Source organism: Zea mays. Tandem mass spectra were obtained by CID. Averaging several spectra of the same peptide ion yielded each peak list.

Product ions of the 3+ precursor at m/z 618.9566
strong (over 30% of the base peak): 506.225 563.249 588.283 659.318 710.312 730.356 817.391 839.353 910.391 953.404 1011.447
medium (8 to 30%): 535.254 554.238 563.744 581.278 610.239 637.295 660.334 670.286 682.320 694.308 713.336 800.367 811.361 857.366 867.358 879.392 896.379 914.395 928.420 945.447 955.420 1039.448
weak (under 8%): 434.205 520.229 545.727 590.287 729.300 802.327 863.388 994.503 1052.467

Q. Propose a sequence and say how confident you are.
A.
1. RYNEFEAQSAANMAPR | 0.99

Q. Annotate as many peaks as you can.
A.
* 434.205 = b3
* 535.254 = a4
* 554.238 = b9-H2O^2
* 563.249 = b4
* 588.283 = y5
* 659.318 = y6
* 682.320 = a5
* 710.312 = b5
* 713.336 = y7-NH3
* 730.356 = y7
* 800.367 = y8-NH3
* 811.361 = a6
* 817.391 = y8
* 839.353 = b6
* 910.391 = b7
* 928.420 = y9-NH3
* 945.447 = y9